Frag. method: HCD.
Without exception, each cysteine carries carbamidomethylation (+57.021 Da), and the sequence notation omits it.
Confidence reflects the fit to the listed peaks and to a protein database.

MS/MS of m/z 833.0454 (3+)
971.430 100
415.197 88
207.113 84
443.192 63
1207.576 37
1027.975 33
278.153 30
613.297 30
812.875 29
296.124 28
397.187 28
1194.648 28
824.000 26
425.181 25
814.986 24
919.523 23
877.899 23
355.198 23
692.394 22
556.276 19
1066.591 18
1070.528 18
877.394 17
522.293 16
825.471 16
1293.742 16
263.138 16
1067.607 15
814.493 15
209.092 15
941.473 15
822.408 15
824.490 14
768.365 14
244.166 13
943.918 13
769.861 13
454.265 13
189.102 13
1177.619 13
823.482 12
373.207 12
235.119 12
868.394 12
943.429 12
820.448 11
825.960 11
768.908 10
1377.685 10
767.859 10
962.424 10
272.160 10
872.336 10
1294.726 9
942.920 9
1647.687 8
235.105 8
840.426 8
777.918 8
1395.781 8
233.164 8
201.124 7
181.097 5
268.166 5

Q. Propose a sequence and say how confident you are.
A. (pyro)-QPSFLGMESCGIHETTFNSIMK [99%]

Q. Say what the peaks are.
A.
y17 2+ 971.430
a4 415.197
internal SF-CO 207.113
b4 443.192
y10 1207.576
y18 2+ 1027.975
y2 278.153
b6 613.297
y14 2+ 812.875
b3 296.124
b4-H2O 425.181
y15 2+ iso1 877.899
b5 556.276
y15 2+ 877.394
b2 209.092
y8 941.473
y15-H2O 2+ 868.394
y16 2+ iso1 943.429
y12 1377.685
y17-H2O 2+ 962.424
y16 2+ 942.920
internal SF 235.105
y7 840.426
internal SI 201.124
a2 181.097

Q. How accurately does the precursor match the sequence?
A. Error in ppm: +0.8 (calculated m/z 833.0447).

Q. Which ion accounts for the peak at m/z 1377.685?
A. The peak at m/z 1377.685 belongs to y12, i.e. the last 12 residues (GIHETTFNSIMK), charge 1+.